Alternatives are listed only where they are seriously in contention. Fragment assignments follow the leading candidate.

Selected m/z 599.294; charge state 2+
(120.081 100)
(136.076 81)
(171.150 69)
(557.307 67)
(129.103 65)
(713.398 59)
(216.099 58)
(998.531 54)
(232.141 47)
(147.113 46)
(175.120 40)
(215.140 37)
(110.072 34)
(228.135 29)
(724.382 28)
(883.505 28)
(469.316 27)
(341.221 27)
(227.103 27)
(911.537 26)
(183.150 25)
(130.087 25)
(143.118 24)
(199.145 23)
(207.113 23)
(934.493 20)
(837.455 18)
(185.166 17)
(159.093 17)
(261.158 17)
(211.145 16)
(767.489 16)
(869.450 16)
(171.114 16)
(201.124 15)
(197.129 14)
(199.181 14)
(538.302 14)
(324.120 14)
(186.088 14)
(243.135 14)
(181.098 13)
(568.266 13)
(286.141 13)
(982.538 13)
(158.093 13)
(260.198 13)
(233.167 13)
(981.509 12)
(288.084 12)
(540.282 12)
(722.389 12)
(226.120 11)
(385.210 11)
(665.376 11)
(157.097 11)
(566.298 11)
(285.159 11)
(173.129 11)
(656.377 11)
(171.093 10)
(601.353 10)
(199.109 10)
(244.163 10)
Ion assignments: 120.081 = Imm-F, 129.103 = y1-H2O+, 147.113 = y1+, 215.140 = a2+, 130.087 = y1-NH3+, 261.158 = y2+, 243.135 = b2+
Best candidate: ELLDM(ox)FTANK, highly likely
Modified residues: oxidation on M5 | Theoretical neutral mass: 1196.5747 Da | Intensity explained: 19% | Cleavages seen: 3 of 9
Apparently also in the isolation window: VVDGLGVPIDGR, 2+, precursor 598.83. Ions: 175.120 = y1+, 199.145 = b2+, 232.141 = y2+, 557.307 = y5+, 656.377 = y6+, 713.398 = y7+, 883.505 = y9+, 998.531 = y10+

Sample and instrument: Proteins were proteolysed with trypsin. Fragment ions were generated by HCD.